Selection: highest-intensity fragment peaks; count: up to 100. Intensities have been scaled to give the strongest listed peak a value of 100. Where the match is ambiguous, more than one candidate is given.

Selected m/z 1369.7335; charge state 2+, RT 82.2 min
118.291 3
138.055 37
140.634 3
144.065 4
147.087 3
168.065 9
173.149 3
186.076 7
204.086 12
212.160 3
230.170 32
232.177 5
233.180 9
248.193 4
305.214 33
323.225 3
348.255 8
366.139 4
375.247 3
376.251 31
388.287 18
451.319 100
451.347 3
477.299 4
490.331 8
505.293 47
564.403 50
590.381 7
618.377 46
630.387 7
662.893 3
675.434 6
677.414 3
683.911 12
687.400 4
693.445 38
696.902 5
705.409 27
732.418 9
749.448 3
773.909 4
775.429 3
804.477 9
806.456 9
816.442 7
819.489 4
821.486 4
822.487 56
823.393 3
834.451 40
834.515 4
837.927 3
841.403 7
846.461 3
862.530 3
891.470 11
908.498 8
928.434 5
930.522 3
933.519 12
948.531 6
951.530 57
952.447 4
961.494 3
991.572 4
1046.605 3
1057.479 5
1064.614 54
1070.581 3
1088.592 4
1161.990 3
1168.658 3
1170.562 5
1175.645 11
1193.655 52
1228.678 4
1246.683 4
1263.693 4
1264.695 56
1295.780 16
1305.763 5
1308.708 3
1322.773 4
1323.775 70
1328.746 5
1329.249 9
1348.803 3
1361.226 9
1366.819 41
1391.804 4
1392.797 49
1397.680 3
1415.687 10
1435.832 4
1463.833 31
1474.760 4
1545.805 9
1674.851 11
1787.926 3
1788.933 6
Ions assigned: 451.32: y1 | 1323.78: b7 | 951.53: y5 | 1264.70: y8 | 822.49: y4 | 1064.61: y6 | 1193.66: y7 | 564.40: y2 | 505.29: b2 | 618.38: b3 | 834.45: b5 | 693.45: y3 | 305.21: whole tag | 376.25: b1 | 705.41: b4 | 1295.78: a7 | 933.52: y5-H2O | 1175.65: y7-H2O | 891.47: b6 | 1674.85: b10 | 1415.69: y9 | 1361.23: p-NH3++ | 804.48: y4-H2O | 1545.81: b9 | 806.46: a5 | 490.33: internal-GK(tmtpro) | 348.26: a1 | 816.44: b5-H2O | 590.38: a3 | 1788.93: b11 isotope | 675.43: y3-H2O | 1305.76: b7-H2O | 477.30: a2 | 1246.68: y8-H2O | 687.40: b4-H2O | 1474.76: b8 | 677.41: a4 | 1046.61: y6-H2O | 1397.68: y9-H2O | 837.93: b10++ | 1787.93: b11
Sequence: (tmtpro)-AELSEGK(tmtpro)C(triox)AELEEELK(tmtpro) 0.90
Precursor mass error: +0.4 ppm | Explained intensity: 68% | Source protein: Tropomyosin alpha-1 chain (TPM1, P09493) | Position in protein: 183-198 | Organism: Homo sapiens | Precursor neutral mass: 2737.452 Da | Residues whose order the peaks leave open: none

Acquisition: The origin of the sample is Homo sapiens. The enzyme used for digestion was trypsin. Recorded with HCD fragmentation (instrument: Orbitrap Exploris 480).